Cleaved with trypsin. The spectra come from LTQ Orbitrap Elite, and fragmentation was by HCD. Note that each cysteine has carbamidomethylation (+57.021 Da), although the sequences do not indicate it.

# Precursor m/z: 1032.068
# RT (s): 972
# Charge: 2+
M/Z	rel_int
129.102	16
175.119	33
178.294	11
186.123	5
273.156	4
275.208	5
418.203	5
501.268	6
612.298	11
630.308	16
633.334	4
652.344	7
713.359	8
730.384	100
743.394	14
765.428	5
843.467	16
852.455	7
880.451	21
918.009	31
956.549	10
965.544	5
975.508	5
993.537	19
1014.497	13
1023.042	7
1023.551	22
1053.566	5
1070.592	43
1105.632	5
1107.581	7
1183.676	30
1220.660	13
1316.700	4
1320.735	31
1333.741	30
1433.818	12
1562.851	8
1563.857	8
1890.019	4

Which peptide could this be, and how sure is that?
{"LDSGKELHINLIPSKQDR": 0.99}

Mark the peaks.
175.12 (y1+), 186.12 (int(GK)), 273.16 (int(SGK)), 418.20 (y3+), 501.27 (b5+), 612.30 (b6-H2O+), 630.31 (b6+), 633.33 (y5+), 713.36 (y6-NH3+), 730.38 (y6+), 743.39 (b7+), 843.47 (y7+), 852.46 (a8+), 880.45 (b8+), 918.01 (y16++), 956.55 (y8+), 965.54 (a9+), 993.54 (b9+), 1023.55 (prec-NH3++), 1053.57 (y9-NH3+), 1070.59 (y9+), 1107.58 (b10+), 1183.68 (y10+), 1220.66 (b11+), 1320.74 (y11+), 1333.74 (b12+), 1433.82 (y12+), 1562.85 (y13+), 1563.86 (y13+ isotope)